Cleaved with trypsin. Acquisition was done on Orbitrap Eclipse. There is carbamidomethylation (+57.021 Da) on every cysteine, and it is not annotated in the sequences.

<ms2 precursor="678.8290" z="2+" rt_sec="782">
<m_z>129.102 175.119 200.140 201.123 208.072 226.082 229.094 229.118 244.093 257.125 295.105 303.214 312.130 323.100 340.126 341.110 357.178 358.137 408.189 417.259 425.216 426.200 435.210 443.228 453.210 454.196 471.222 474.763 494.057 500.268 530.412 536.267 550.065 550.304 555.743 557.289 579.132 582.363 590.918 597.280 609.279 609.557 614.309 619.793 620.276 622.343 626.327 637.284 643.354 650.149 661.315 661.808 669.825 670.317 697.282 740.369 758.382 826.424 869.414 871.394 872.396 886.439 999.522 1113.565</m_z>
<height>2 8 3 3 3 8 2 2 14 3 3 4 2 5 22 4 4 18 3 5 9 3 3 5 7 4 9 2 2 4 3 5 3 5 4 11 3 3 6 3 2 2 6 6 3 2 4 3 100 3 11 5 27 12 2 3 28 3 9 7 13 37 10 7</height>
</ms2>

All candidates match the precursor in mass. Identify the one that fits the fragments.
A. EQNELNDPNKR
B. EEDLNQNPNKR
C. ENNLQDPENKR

The answer is ENNLQDPENKR, option C.

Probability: 99%
Ions assigned: 175.12: y1, 226.08: b2-18, 229.09: internal-NN, 244.09: b2, 303.21: y2, 340.13: b3-18, 341.11: b3-17, 357.18: internal-LQD, 358.14: b3, 417.26: y3, 435.21: y7-17^2+, 443.23: a4, 453.21: b4-18, 454.20: b4-17, 471.22: b4, 500.27: y8^2+, 557.29: y9^2+, 614.31: y10^2+, 626.33: y5-17, 643.35: y5, 669.83: parent-18^2+, 670.32: parent-17^2+, 697.28: b6-17, 740.37: y6-18, 758.38: y6, 869.41: y7-17, 886.44: y7, 999.52: y8, 1113.57: y9